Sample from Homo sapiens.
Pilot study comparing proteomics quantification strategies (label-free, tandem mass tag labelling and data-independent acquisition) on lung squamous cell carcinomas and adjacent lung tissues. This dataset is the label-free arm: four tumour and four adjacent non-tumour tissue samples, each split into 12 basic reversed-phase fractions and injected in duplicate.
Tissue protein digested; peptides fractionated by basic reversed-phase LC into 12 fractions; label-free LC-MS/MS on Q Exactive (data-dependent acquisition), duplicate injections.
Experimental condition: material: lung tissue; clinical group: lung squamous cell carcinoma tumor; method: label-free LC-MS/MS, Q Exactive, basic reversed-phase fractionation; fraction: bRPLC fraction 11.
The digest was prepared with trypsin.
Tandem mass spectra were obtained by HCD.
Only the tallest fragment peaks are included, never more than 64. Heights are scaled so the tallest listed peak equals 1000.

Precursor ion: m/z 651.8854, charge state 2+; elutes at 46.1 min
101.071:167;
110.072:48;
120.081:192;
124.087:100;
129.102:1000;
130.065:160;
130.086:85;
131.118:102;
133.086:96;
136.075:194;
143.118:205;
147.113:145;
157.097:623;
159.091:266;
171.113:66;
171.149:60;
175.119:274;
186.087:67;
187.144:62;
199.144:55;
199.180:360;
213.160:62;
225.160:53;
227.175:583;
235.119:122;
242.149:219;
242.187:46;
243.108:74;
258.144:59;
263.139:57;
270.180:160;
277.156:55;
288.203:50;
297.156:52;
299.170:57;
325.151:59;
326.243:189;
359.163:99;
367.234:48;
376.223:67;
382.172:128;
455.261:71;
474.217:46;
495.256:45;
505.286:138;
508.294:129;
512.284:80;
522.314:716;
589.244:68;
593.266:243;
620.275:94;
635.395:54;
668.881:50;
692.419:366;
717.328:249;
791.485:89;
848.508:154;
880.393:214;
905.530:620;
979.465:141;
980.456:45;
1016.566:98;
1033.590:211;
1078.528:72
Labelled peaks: imm(Q) at 101.071 | imm(H) at 110.072 | a1 at 129.102 | int GI-28 at 143.118 | b1 at 157.097 | int GI at 171.113 | y1 at 175.119 | int QG at 186.087 | int PH at 235.119 | int LQ at 242.149 | a2 at 242.187 | int QGG at 243.108 | b2 at 270.180 | y2 at 288.203 | int LQG at 299.170 | int VGIP at 367.234 | b4 at 455.261 | b5-17 at 495.256 | y4-17 at 505.286 | b5 at 512.284 | y4 at 522.314 | y5 at 635.395 | y6 at 692.419 | y7 at 791.485 | y8 at 848.508 | y9 at 905.530 | y10-17 at 1016.566 | y10 at 1033.590
Likeliest peptide: (carb)-ILQGGVGIPHIR [99%]
Modifications: carbamylation on the N-terminus
Molecular formula: C58H99N19O15
Theoretical neutral mass: 1301.7568 Da
Precursor error: -0.4 ppm
Organism: Homo sapiens
Order not fixed by the main ion series: P9-H10